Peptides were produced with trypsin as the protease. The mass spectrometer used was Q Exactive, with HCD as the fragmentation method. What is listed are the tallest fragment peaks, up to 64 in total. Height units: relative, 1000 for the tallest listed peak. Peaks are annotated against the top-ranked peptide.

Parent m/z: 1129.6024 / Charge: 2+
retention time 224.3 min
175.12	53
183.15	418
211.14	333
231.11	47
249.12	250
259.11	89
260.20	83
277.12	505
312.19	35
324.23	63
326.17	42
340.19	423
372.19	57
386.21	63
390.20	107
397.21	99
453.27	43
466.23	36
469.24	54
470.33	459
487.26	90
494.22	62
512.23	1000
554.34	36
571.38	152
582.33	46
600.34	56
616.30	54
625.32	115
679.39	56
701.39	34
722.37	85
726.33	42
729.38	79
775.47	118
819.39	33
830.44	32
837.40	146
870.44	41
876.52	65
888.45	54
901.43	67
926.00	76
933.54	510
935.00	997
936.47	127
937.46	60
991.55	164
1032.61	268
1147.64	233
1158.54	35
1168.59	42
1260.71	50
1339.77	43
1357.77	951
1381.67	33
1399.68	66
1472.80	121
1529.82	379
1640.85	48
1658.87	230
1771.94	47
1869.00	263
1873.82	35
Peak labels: y2 at 260.20, y4 at 470.33, y5 at 571.38, y7 at 775.47, y8 at 876.52, y9 at 933.54, y10 at 1032.61, y11 at 1147.64, y12 at 1260.71, y13 at 1357.77, y13 2+ at 679.39, y14 at 1472.80, y15 at 1529.82, y16 at 1658.87, y17 at 1771.94, y18 at 1869.00, y18 2+ at 935.00, y19 2+ at 991.55, b2 at 277.12, b3 at 390.20, b4 at 487.26, b5 at 600.34, b6 at 729.38, b8 at 901.43, y13-H2O at 1339.77, y16-H2O at 1640.85, y18-H2O 2+ at 926.00, b2-H2O at 259.11, b3-H2O at 372.19, b4-H2O at 469.24, b5-H2O at 582.33, a2 at 249.12, a6 at 701.39, internal LP-CO at 183.15, internal LP at 211.14, internal TPL at 312.19, internal LPI at 324.23, internal DPI at 326.17, internal PIE at 340.19, internal PIEG at 397.21, internal LPIE at 453.27, internal PIEGD at 512.23
Proposed peptide: EFLPIEGDPIDVGTGFTPLLK (near certain, 99%)
Calculated monoisotopic mass: 2257.1882 Da; Intensity explained: 88%; Backbone bonds with an ion: 16 of 20; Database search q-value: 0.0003; Observed mass: 2257.190 Da; Order not shown by the fragments: E1-F2, G15-F16, P18-L19, L20-K21